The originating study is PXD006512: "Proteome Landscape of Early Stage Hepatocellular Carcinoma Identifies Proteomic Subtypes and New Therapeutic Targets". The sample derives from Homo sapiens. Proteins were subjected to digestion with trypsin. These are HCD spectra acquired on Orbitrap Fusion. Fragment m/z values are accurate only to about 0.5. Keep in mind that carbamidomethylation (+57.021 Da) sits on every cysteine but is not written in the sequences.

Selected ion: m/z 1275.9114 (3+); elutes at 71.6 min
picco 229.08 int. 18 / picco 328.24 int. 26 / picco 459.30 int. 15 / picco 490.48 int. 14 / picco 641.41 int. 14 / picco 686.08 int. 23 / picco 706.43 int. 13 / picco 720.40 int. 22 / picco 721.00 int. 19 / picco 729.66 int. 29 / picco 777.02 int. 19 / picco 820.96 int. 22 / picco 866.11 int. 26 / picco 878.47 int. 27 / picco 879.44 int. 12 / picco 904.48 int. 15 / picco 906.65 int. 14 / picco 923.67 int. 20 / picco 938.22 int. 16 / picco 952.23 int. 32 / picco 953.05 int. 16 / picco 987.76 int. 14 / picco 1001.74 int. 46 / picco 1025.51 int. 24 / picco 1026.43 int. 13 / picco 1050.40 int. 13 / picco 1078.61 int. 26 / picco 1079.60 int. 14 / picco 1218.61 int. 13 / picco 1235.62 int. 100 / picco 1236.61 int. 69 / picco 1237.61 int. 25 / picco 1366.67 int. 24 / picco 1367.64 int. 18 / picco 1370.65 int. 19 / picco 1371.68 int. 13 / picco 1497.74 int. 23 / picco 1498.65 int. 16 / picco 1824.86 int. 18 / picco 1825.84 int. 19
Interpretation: AFITHAGSHGVYESICN(deam)GVPMVMMPLFGDQMDNAK
Reliability: likely
Peak labels: [(706.43, "y6"), (878.47, "y8"), (1025.51, "y9"), (1235.62, "y11"), (1366.67, "y12"), (1497.74, "y13"), (1824.86, "y16"), (641.41, "b6"), (490.48, "b10²⁺"), (1078.61, "b11"), (1370.65, "b13"), (686.08, "b13²⁺"), (729.66, "b14²⁺"), (866.11, "b16²⁺"), (923.67, "b17²⁺"), (952.23, "b18²⁺"), (1001.74, "b19²⁺"), (1050.40, "b20²⁺"), (820.96, "b23³⁺"), (1218.61, "y11-NH3"), (904.48, "b9-H2O"), (777.02, "b15-H2O²⁺ or b22³⁺"), (879.44, "y8 iso1"), (1026.43, "y9 iso1"), (1079.60, "b11 iso1"), (1236.61, "y11 iso1"), (1367.64, "y12 iso1"), (1371.68, "b13 iso1"), (1498.65, "y13 iso1"), (1825.84, "y16 iso1")]